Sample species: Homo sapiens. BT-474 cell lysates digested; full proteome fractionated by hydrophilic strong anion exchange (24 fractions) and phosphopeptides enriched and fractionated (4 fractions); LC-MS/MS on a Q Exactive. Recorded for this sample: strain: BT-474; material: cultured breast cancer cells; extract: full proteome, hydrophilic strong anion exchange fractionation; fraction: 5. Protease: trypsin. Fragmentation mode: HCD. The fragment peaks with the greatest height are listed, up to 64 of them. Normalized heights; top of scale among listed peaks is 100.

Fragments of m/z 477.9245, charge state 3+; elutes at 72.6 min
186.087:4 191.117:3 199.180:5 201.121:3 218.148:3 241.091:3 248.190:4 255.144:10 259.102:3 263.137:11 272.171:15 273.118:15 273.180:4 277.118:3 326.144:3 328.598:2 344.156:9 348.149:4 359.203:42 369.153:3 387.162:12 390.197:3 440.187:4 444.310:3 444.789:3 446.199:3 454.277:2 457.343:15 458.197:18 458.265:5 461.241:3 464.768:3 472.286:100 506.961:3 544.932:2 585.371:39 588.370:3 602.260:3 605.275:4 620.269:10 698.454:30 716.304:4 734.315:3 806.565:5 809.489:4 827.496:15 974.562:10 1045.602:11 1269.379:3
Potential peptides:
1) [+43.0058]-ASGQAFELILSPR, probability 99%
Molecular formula: C63H102N18O20
Mass error: -0.1 ppm
Bond coverage: 9 of 12
Source protein: Stathmin (STMN1, P16949)
Protein positions: 15-27
Species: Homo sapiens
Observed mass: 1430.752 Da
Ion assignments: [(186.087, "GQ internal"), (201.121, "LS internal"), (241.091, "b3-H2O"), (255.144, "y2-NH3"), (259.102, "b3"), (272.171, "y2"), (273.118, "SGQ internal"), (277.118, "FE internal"), (344.156, "SGQA internal"), (359.203, "y3"), (369.153, "b4-H2O"), (387.162, "b4"), (440.187, "b5-H2O"), (454.277, "y4-H2O"), (458.197, "b5"), (461.241, "AFEL internal"), (472.286, "y4"), (585.371, "y5"), (698.454, "y6"), (716.304, "b7-H2O"), (734.315, "b7"), (809.489, "y7-H2O"), (827.496, "y7"), (974.562, "y8"), (1045.602, "y9")]